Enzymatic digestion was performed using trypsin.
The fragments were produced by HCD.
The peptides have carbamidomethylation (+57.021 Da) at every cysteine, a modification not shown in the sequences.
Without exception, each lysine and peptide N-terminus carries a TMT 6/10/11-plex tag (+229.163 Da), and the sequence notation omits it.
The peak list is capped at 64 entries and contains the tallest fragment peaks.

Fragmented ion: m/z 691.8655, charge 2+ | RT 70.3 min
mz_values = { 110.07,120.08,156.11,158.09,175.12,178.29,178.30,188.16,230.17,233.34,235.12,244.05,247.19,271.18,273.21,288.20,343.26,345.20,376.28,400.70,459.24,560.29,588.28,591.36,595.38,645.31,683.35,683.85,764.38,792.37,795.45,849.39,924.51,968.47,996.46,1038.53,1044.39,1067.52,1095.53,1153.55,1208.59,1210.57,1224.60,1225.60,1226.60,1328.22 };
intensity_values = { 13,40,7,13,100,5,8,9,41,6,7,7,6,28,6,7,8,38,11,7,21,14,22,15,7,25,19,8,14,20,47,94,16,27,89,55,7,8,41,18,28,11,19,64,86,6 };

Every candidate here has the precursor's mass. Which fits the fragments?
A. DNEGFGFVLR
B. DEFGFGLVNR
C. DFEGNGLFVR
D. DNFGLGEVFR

A
Count of matched b and y ions: 14 for A, 4 for B, 7 for C and 6 for D.

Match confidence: very high, 99%
Assigned peaks: F immonium at 120.08, y1-NH3 at 158.09, y1 at 175.12, tag ion at 230.17, y2-NH3 at 271.18, y2 at 288.20, b1 at 345.20, b2 at 459.24, a3 at 560.29, b3 at 588.28, y5 at 591.36, b4 at 645.31, parent-NH3^2 at 683.35, a5 at 764.38, b5 at 792.37, y7 at 795.45, b6 at 849.39, y8 at 924.51, a7 at 968.47, b7 at 996.46, y9 at 1038.53, b8 at 1095.53